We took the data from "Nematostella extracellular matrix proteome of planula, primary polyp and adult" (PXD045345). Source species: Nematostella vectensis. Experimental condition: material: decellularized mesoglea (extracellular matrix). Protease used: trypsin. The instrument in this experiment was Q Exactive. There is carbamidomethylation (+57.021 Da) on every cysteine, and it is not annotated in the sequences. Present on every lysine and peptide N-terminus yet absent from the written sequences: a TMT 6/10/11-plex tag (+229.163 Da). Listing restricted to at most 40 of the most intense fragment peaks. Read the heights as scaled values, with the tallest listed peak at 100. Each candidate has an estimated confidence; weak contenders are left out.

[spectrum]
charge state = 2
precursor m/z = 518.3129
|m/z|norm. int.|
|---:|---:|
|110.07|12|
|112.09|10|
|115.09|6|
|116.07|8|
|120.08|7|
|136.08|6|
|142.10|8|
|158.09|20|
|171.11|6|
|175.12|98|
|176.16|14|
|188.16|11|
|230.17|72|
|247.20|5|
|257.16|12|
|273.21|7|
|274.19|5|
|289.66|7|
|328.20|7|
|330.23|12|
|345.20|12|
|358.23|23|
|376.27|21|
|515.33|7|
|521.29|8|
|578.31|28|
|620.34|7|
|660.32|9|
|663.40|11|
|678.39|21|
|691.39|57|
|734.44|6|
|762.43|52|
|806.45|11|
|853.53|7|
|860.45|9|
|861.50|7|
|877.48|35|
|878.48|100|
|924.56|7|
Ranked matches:
1. QYGLAVR	0.99
Modifications: only the fixed ones
Formula: C44[13C]4H79N12[15N]O12
Calculated mass: 1034.6076 Da
Bonds covered: 6 of 6
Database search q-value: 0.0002
Precursor neutral mass: 1034.611 Da
Peak identities: 175.12 -> y(1); 274.19 -> y(2); 515.33 -> y(5); 678.39 -> y(6); 358.23 -> b(1); 521.29 -> b(2); 578.31 -> b(3); 691.39 -> b(4); 762.43 -> b(5); 861.50 -> b(6); 158.09 -> y(1)-NH3; 257.16 -> y(2)-NH3; 328.20 -> y(3)-NH3; 330.23 -> a(1); 663.40 -> a(4); 734.44 -> a(5); 171.11 -> GL internal; 112.09 -> Imm-R-NH3; 136.08 -> Imm-Y; 230.17 -> cleaved tag